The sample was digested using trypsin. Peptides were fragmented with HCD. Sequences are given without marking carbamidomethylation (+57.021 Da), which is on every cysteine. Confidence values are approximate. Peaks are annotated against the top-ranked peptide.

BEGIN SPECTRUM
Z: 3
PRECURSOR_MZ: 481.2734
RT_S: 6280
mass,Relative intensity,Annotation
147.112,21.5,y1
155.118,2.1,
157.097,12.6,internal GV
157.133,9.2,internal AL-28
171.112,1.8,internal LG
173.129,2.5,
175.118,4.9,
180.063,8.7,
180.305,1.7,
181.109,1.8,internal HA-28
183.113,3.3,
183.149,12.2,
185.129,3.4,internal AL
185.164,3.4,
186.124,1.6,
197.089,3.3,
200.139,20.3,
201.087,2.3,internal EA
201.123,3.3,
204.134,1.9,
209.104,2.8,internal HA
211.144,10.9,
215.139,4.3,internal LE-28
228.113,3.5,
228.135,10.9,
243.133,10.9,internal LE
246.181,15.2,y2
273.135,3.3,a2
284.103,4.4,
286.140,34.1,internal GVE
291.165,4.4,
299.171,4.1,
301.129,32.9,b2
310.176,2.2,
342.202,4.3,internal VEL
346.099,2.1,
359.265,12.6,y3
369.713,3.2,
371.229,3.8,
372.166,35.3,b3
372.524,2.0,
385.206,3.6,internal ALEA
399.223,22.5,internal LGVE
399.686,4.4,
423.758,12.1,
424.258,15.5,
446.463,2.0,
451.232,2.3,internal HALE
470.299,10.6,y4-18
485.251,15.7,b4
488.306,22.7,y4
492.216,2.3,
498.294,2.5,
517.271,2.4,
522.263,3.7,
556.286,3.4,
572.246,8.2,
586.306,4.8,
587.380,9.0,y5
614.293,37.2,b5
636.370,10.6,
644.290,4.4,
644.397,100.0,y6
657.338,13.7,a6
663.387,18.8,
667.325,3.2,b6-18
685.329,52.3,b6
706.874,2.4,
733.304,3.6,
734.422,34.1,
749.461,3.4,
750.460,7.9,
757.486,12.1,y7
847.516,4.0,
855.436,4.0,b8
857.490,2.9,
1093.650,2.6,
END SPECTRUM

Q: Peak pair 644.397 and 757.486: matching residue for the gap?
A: The gap equals 113.089 and corresponds to leucine or isoleucine (L/I), which has a residue mass of 113.084.

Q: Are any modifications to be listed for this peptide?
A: None.

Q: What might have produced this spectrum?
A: YHALEALGVELVK
Probability correct: 99%

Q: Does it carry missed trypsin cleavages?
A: No.